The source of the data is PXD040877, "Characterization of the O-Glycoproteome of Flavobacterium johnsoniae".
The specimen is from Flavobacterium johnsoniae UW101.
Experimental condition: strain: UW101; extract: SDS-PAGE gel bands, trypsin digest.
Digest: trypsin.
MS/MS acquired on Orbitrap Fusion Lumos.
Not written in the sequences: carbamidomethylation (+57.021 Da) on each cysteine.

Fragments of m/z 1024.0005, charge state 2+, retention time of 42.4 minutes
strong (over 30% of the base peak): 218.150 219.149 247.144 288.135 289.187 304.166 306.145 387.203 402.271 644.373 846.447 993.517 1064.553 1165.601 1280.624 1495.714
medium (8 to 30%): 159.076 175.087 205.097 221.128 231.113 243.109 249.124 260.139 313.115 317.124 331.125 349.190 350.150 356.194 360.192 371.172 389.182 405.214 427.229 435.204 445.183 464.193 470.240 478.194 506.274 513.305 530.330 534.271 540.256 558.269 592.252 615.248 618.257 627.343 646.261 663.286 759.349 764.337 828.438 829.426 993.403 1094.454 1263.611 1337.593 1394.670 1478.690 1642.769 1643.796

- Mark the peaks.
  218.15 y2
289.19 y3
402.27 y4
530.33 y5
644.37 y6
846.45 y7
993.52 y8
1064.55 y9
1165.60 y10
1280.62 y11
1394.67 y12
1495.71 y13
247.14 b2
304.17 b3
405.21 b4
513.31 y5-NH3
627.34 y6-NH3
829.43 y7-NH3
1263.61 y11-NH3
1478.69 y13-NH3
387.20 b4-H2O
534.27 b5-H2O
219.15 a2
159.08 int(GT)
205.10 int(FG)
221.13 int(TF-CO)
231.11 int(TF-H2O)
243.11 int(NQ)
249.12 int(TF)
288.14 int(FGT-H2O)
306.15 int(FGT)
313.12 int(TND-H2O)
317.12 int(W[Oxidation]N)
331.13 int(TND)
350.15 int(FW[Oxidation])
356.19 int(NQI)
427.23 int(NQIA)
445.18 int(W[Oxidation]NQ)
464.19 int(FW[Oxidation]N)
478.19 int(FTND)
558.27 int(W[Oxidation]NQI)
592.25 int(FW[Oxidation]NQ)

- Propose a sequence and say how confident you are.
  VFGTFTNDTAFW[Oxidation]NQIAAK (prob. 90%)